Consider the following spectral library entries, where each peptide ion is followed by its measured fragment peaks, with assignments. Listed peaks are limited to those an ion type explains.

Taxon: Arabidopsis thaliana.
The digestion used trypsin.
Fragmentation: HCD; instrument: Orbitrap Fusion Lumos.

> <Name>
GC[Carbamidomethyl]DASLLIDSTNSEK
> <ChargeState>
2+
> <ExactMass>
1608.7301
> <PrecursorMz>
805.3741
m/z          intensité    attribution
======================================
147.113      0.10         y1
190.064      0.11         a2
201.123      0.08         int. SL
218.060      0.33         b2
227.175      0.07         int. LL
256.093      0.08         int. DAS-18
274.104      0.11         int. DAS
276.065      0.12         int. C[Carbamidomethyl]D
314.208      0.09         int. SLL
333.087      0.62         b3
347.103      0.12         int. C[Carbamidomethyl]DA
363.188      0.20         y3
376.129      0.10         a4
387.189      0.07         int. DASL
404.124      0.13         b4
460.204      0.08         y4-17
473.146      0.08         b5-18
477.231      0.25         y4
491.157      0.10         b5
578.279      0.19         y5
586.231      0.12         b6-18
604.243      0.09         b6
665.312      0.54         y6
699.315      0.10         b7-18
762.329      0.09         y7-18
780.338      0.90         y7
875.412      0.07         y8-18
876.400      0.07         y8-17
893.422      1.00         y8
988.496      0.07         y9-18
989.487      0.08         y9-17
1006.505     0.98         y9
1119.589     0.41         y10
1206.621     0.47         y11
1277.659     0.14         y12
1392.683     0.17         y13
$$$$
Assignment confidence: firm

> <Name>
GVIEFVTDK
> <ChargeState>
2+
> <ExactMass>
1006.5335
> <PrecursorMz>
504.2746
m/z          intensité    attribution
======================================
120.081      0.62         F immonium
129.102      1.00         a2
130.086      0.07         y1-17
147.113      0.17         y1
157.097      0.34         b2
262.140      0.11         y2
270.182      0.13         b3
363.188      0.40         y3
390.202      0.09         int. IEF
426.229      0.10         y7^2
462.257      0.18         y4
609.325      0.70         y5
720.357      0.12         y6-18
738.367      0.81         y6
746.411      0.31         b7
851.451      0.63         y7
$$$$
Assignment confidence: firm

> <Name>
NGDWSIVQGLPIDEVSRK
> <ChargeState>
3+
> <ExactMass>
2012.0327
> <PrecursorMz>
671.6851
m/z          intensité    attribution
======================================
159.092      0.18         W immonium
172.072      0.22         b2
201.124      0.07         int. SI
228.135      0.10         int. VQ
270.073      0.07         b3-17
274.120      0.06         int. WS
285.156      0.11         int. VQG
287.099      0.20         b3
299.172      0.06         int. QGL
398.240      0.06         int. IVQG
472.265      0.28         y8^2
473.181      0.04         b4
489.316      0.05         y4
557.318      0.05         y10^2
612.342      0.05         y11-18^2
612.836      0.12         y11-17^2
618.356      0.10         y5
621.351      0.12         y11^2
727.423      0.07         y13^2
727.926      0.08         y13^2 isotope
733.385      0.19         y6
770.940      0.18         y14^2
846.467      0.07         y7
863.980      0.08         y15^2
921.484      0.05         y16^2
943.523      1.00         y8
1056.604     0.06         y9
1113.625     0.28         y10
1224.657     0.06         y11-17
1241.685     0.13         y11
1340.751     0.07         y12
$$$$
Assignment confidence: firm